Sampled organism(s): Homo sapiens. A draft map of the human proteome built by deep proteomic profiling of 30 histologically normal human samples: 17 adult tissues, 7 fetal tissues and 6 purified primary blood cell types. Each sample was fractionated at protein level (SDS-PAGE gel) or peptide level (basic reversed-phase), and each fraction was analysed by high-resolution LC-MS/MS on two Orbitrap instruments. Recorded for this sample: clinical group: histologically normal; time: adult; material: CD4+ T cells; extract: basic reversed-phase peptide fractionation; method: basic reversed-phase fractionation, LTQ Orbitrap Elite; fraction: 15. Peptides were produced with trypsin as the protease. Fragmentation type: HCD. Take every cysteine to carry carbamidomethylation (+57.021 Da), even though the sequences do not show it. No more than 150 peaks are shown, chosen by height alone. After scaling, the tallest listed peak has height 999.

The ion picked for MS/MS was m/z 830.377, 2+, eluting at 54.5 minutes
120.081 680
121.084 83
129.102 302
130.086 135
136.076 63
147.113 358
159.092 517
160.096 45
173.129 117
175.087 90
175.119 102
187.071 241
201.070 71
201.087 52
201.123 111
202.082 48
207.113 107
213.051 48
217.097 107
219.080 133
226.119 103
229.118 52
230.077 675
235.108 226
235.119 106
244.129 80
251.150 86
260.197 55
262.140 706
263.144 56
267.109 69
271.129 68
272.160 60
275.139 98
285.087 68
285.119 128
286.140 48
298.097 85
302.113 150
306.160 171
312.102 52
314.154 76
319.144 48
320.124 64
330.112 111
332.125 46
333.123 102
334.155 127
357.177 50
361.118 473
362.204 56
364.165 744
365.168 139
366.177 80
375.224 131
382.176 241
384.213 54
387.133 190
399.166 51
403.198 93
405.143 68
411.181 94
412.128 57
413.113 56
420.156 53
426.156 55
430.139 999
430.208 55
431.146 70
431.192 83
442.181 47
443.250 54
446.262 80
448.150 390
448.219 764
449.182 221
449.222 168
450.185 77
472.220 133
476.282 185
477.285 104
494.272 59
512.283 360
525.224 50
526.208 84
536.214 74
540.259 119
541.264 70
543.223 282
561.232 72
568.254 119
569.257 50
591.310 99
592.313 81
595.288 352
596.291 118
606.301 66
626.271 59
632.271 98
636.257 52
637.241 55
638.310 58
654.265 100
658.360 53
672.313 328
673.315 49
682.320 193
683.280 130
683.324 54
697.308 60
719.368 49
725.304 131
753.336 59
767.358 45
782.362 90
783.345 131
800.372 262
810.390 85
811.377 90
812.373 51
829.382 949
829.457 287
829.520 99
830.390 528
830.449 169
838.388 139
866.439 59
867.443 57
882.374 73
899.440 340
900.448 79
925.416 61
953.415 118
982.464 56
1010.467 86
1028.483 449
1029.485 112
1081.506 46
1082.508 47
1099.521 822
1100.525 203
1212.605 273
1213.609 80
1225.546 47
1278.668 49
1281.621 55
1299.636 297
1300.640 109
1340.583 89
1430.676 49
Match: [Carbamyl]-GEMSLAEVQCHLDK (high)
Mods: carbamylation on the N-terminus
Molecular formula: C67H110N20O25S2
Calculated mass: 1658.7392 Da
Explained intensity: 45%
Protein's organism: Homo sapiens
Observed mass: 1658.739 Da
Residues the ladder does not order: G1-E2
Identified fragments:
- 129.102: y1-H2O
- 130.086: y1-NH3
- 147.113: y1
- 173.129: int(SL-CO)
- 201.070: int(MS-H2O)
- 201.087: int(AE)
- 201.123: int(SL)
- 202.082: a2
- 219.080: int(MS)
- 229.118: int(EV)
- 230.077: b2
- 244.129: y2-H2O
- 251.150: int(HL)
- 262.140: y2
- 263.144: y2 13C
- 272.160: int(SLA)
- 298.097: int(CH)
- 333.123: a3
- 357.177: int(EVQ)
- 361.118: b3
- 366.177: int(HLD)
- 375.224: y3
- 403.198: int(MSLA)
- 411.181: int(CHL)
- 420.156: a4
- 426.156: int(QCH)
- 430.139: b4-H2O
- 431.146: b4-H2O 13C
- 448.150: b4
- 494.272: y4-H2O
- 512.283: y4
- 525.224: int(VQCH)
- 526.208: int(CHLD)
- 543.223: b5-H2O
- 561.232: b5
- 632.271: b6
- 672.313: y5
- 673.315: y5 13C
- 782.362: y6-H2O
- 783.345: y6-NH3
- 800.372: y6
- 899.440: y7
- 900.448: y7 13C
- 1010.467: y8-H2O
- 1028.483: y8
- 1029.485: y8 13C
- 1081.506: y9-H2O
- 1082.508: y9-H2O 13C
- 1099.521: y9
- 1100.525: y9 13C
- 1212.605: y10
- 1213.609: y10 13C
- 1281.621: y11-H2O
- 1299.636: y11
- 1300.640: y11 13C
- 1430.676: y12